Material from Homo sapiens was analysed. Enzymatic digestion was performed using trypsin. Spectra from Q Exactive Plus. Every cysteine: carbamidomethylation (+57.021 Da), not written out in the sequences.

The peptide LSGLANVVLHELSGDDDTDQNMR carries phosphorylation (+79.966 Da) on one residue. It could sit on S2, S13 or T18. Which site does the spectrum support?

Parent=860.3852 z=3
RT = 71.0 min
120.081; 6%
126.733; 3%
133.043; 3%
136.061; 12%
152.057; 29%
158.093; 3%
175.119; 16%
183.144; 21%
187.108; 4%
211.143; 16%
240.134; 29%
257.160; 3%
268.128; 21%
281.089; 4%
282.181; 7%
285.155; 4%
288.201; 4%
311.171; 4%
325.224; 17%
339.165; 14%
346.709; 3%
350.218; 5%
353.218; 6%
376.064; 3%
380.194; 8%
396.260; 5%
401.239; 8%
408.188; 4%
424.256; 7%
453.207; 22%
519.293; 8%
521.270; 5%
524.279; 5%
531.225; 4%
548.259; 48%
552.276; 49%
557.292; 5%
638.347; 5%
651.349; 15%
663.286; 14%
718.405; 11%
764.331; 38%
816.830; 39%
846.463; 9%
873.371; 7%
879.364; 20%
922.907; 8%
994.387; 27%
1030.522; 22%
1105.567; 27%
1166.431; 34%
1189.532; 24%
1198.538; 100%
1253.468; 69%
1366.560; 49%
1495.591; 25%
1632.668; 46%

The modified residue is S2: LS[Phospho]GLANVVLHELSGDDDTDQNMR. The modification must be on S2, not on S13, to fit y14^2 at 816.830, y11 at 1253.468 and y12 at 1366.560. Checked against y14^2 at 816.830, y11 at 1253.468 and y12 at 1366.560: S2 fits, no fit for T18.

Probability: 99%
Ions assigned:
mz,ion
175.119,y1
548.259,y4
663.286,y5
764.331,y6
879.364,y7
994.387,y8
1166.431,y10
1253.468,y11
1366.560,y12
1495.591,y13
816.830,y14^2
873.371,y15^2
922.907,y16^2
281.089,b2
158.093,y1-NH3
240.134,b3-H3PO4
353.218,b4-H3PO4
424.256,b5-H3PO4
285.155,internal ANV
350.218,internal VLH
380.194,internal LHE